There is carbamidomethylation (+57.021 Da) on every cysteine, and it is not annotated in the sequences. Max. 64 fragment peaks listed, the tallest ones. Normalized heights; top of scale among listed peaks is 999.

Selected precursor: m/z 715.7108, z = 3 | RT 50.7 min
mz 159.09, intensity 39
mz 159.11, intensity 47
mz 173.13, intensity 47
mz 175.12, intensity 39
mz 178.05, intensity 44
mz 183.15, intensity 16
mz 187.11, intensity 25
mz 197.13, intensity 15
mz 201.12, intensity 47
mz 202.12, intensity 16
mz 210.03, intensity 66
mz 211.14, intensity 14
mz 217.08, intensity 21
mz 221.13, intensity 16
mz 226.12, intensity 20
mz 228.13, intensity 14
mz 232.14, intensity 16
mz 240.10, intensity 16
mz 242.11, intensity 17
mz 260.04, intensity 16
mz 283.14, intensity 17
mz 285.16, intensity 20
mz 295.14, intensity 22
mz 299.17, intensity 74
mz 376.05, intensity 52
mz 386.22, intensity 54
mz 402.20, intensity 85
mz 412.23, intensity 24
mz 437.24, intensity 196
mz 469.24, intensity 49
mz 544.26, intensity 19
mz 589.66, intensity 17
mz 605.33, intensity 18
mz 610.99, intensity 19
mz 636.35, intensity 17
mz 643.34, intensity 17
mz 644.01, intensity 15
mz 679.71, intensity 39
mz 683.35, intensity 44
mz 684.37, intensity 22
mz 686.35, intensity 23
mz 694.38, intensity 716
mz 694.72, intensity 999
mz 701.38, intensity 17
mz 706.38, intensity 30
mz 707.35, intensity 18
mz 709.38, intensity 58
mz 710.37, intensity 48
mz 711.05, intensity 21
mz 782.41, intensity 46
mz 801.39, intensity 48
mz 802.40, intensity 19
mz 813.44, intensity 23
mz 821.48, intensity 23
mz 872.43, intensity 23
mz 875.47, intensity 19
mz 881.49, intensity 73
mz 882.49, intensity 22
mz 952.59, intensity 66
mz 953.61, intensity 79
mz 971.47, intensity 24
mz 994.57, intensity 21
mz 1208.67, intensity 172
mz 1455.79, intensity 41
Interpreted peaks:
173.13	a2
175.12	y1
201.12	b2
232.14	y2
412.23	y4-CH4SO
437.24	y8-CH4SO++
469.24	y8++
610.99	y16+++
683.35	b6
694.38	precursor-CH4SO+++
694.72	precursor-CH4SO+++ 13C
782.41	b7
875.47	b16-NH3++
881.49	b8
994.57	b9
1208.67	b11
Peptide: SLNPRDVVIVDFGRTPM[Oxidation]GR (90%)
Elemental formula: C92H153N29O28S | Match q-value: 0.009 | Precursor neutral mass: 2144.111 Da

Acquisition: The protease used was trypsin. The measurements used Q Exactive HF as the mass spectrometer and HCD for fragmentation.